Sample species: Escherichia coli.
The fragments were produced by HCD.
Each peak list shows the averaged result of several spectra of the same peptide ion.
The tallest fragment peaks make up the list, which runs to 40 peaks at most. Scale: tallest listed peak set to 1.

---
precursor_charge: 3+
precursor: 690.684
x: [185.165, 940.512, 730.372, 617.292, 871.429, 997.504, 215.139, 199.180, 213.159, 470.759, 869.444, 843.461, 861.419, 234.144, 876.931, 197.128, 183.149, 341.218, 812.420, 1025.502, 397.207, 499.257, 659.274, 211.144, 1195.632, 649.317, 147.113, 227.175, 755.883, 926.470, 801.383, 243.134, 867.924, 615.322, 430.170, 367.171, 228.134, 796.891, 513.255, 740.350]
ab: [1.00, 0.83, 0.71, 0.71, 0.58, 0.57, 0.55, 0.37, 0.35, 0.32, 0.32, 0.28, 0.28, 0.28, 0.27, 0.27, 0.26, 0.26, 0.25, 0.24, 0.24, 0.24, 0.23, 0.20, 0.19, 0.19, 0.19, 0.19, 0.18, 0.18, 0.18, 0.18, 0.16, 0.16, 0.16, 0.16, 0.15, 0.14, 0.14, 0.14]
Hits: {"LVEY(+57.02)HQMTAPLIGYYSK": "99%"}
Modifications: carbamidomethylation on Y4; Chemical formula: C96H144N22O27S; From protein: Adenylate kinase (adk, P69441); Species: Escherichia coli; Order taken from the database: L1-V2, E3-A9
Peak labels:
147.113	y1
234.144	y2
397.207	y3
617.292	y5
730.372	y6
843.461	y7
940.512	y8
470.759	y8++
213.159	b2
755.883	b13++
185.165	a2
183.149	int(PL-CO)
199.180	int(LI-CO)
211.144	int(PL)
227.175	int(LI)